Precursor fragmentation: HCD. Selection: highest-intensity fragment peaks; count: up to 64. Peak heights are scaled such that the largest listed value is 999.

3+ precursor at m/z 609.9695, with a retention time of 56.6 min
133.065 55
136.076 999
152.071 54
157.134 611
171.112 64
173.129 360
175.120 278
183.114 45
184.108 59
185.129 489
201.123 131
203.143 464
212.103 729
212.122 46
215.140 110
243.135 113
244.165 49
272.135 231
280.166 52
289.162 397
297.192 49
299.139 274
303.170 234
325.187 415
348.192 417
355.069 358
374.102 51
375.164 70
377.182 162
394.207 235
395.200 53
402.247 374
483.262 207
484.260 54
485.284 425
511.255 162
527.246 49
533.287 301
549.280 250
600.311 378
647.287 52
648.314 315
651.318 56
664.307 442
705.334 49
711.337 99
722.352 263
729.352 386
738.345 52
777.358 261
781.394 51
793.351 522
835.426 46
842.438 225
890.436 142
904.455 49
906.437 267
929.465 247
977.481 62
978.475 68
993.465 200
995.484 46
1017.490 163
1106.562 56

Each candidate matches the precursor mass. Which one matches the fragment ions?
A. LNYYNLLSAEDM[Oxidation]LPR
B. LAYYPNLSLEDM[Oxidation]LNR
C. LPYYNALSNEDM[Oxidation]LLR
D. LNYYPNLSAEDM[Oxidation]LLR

Choose B, LAYYPNLSLEDM[Oxidation]LNR. Ion matches (b and y): 2 for A, 14 for B, 7 for C and 2 for D.

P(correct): 0.99
Assignments: 175.120 y1 +R, 289.162 y2 +N, 402.247 y3 +L, 549.280 y4 +M[Oxidation], 664.307 y5 +D, 793.351 y6 +E, 906.437 y7 +L, 993.465 y8 +S, 1106.562 y9 +L, 185.129 b2 +LA, 348.192 b3 +Y, 511.255 b4 +Y, 722.352 b6 +PN, 835.426 b7 +L, 272.135 y2-NH3, 485.284 y4-CH4SO, 600.311 y5-CH4SO, 647.287 y5-NH3, 729.352 y6-CH4SO, 842.438 y7-CH4SO, 929.465 y8-CH4SO, 904.455 b8-H2O, 157.134 a2, 483.262 a4, 173.129 internal-LS-CO, 183.114 internal-LS-H2O, 184.108 internal-PN-CO, 201.123 internal-LS, 212.103 internal-PN, 215.140 internal-LE-CO, 243.135 internal-LE, 325.187 internal-PNL, 375.164 internal-YPN, 136.076 imm(Y)